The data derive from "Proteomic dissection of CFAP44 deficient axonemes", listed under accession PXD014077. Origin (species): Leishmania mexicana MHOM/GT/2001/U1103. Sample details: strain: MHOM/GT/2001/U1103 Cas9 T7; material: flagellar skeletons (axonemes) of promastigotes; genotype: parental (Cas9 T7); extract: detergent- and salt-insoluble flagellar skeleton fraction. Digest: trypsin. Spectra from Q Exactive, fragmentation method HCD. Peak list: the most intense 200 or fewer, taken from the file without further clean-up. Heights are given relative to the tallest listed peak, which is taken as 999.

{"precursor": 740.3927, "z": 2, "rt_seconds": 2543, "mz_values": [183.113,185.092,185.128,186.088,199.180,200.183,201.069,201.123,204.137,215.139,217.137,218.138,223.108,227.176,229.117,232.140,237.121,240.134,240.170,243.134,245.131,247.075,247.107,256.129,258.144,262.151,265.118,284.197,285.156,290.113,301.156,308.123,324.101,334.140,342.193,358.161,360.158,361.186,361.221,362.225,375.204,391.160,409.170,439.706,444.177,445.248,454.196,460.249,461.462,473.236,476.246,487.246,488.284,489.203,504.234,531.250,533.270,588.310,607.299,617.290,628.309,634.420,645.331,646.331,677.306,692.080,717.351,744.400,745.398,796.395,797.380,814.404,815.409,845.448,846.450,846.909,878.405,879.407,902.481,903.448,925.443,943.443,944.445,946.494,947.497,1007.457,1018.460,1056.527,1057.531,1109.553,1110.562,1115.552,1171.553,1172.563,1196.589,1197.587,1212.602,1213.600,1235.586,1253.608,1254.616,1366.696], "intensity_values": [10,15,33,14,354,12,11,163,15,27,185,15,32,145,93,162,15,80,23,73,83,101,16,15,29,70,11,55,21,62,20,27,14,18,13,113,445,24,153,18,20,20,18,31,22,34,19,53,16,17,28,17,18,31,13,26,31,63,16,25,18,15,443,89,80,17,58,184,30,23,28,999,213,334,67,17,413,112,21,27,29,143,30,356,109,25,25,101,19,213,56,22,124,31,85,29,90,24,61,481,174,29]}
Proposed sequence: LLGSYTTVGQVEGR (prob. 99%)
Molecular formula: C64H106N18O22; Precursor error: -1.4 ppm; Backbone bonds with an ion: 12 of 13; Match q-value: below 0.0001; Measured neutral mass: 1478.771 Da; Order not shown by the fragments: G13-R14
Peak assignments:
m/z 199.18: a2
m/z 200.18: a2 13C
m/z 227.18: b2
m/z 232.14: y2
m/z 240.13: int. LGS-H2O
m/z 258.14: int. LGS
m/z 284.20: b3
m/z 285.16: int. VGQ
m/z 290.11: int. GSY-H2O
m/z 308.12: int. GSY
m/z 361.19: y3
m/z 409.17: int. GSYT
m/z 460.25: y4
m/z 588.31: y5
m/z 628.31: y6-NH3
m/z 645.33: y6
m/z 646.33: y6 13C
m/z 744.40: y7
m/z 745.40: y7 13C
m/z 845.45: y8
m/z 846.45: y8 13C
m/z 946.49: y9
m/z 947.50: y9 13C
m/z 1109.55: y10
m/z 1110.56: y10 13C
m/z 1196.59: y11
m/z 1197.59: y11 13C
m/z 1253.61: y12
m/z 1254.62: y12 13C
m/z 1366.70: y13